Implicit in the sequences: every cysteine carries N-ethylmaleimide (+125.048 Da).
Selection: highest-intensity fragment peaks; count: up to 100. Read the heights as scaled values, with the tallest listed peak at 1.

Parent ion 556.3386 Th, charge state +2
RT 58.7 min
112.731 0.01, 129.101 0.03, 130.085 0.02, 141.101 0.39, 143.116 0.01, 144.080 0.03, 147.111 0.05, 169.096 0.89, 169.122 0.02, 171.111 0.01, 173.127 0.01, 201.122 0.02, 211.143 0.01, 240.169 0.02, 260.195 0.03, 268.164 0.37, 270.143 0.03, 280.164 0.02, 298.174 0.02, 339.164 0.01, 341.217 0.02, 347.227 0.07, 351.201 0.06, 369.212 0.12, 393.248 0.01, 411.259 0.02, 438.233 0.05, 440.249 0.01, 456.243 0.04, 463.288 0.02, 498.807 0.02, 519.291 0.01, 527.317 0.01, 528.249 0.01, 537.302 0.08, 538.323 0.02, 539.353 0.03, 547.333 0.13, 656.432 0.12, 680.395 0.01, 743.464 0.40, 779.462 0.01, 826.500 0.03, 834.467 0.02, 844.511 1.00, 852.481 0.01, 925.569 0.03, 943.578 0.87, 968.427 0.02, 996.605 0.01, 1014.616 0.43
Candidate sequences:
* PAVTSVPLSLK: 99%
Monoisotopic mass: 1110.6649 Da
Precursor error: -2.0 ppm
Explained intensity: 96%
Backbone bonds with an ion: 8 of 10
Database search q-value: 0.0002
Stretches of unproven order: V6-L8
Labelled peaks:
* 129.101 = y1-H2O
* 130.085 = y1-NH3
* 141.101 = a2
* 143.116 = internal AV-CO
* 147.111 = y1
* 169.096 = b2
* 171.111 = internal AV
* 173.127 = internal VT-CO
* 201.122 = internal VT
* 211.143 = internal PL
* 240.169 = a3
* 260.195 = y2
* 268.164 = b3
* 280.164 = internal PLS-H2O
* 298.174 = internal PLS
* 341.217 = a4
* 347.227 = y3
* 351.201 = b4-H2O
* 369.212 = b4
* 411.259 = internal PLSL
* 438.233 = b5-H2O
* 456.243 = b5
* 463.288 = y9-H2O++
* 498.807 = y10-H2O++
* 537.302 = b6-H2O
* 539.353 = y5-H2O
* 547.333 = precursor-H2O++
* 656.432 = y6
* 743.464 = y7
* 826.500 = y8-H2O
* 834.467 = b9-H2O
* 844.511 = y8
* 852.481 = b9
* 925.569 = y9-H2O
* 943.578 = y9
* 996.605 = y10-H2O
* 1014.616 = y10

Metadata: The study's record names Yarrowia lipolytica and Rhodotorula toruloides. Conditions of this sample: strain: IFO0880; material: cells; method: label-free data-dependent acquisition, Orbitrap Fusion Lumos. Digestion of the proteins employed trypsin. The experiment used HCD for fragmentation.